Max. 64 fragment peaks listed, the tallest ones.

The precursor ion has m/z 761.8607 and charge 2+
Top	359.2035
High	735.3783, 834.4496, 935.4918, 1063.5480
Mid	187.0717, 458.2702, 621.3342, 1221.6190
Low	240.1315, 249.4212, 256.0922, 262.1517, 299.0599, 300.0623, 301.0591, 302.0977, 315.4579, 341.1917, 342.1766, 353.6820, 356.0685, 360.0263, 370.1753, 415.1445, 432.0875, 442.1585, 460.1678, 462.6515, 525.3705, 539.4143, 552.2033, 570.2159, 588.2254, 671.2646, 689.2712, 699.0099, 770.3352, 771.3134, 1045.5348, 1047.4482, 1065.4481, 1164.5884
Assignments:
* 187.0717 = b2
* 262.1517 = y2
* 302.0977 = b3
* 341.1917 = y3-H2O
* 342.1766 = y3-NH3
* 359.2035 = y3
* 442.1585 = b5-H2O
* 458.2702 = y4
* 460.1678 = b5
* 570.2159 = b6-H2O
* 588.2254 = b6
* 621.3342 = y5
* 671.2646 = b7-H2O
* 689.2712 = b7
* 735.3783 = y6
* 770.3352 = b8-H2O
* 771.3134 = b8-NH3
* 834.4496 = y7
* 935.4918 = y8
* 1045.5348 = y9-H2O
* 1047.4482 = b10-H2O
* 1063.5480 = y9
* 1065.4481 = b10
* 1164.5884 = y10
* 1221.6190 = y11
Shortlist:
  N(deam)ADGTQTVNYVPSR - very high, 99%
Mods: deamidation on N1
Calculated monoisotopic mass: 1521.7060 Da
Mass error: +0.6 ppm
Explained intensity: 88%
Protein: Filamin-A (FLNA, P21333)
Residues: 1502-1515
Taxon: Homo sapiens
Observed mass: 1521.707 Da

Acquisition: Organism: Homo sapiens. Sample details: material: exosomes (extracellular vesicles) from AML blasts; clinical group: acute myeloid leukemia; method: LC-MS/MS, Q Exactive. Ion dissociation was performed by HCD.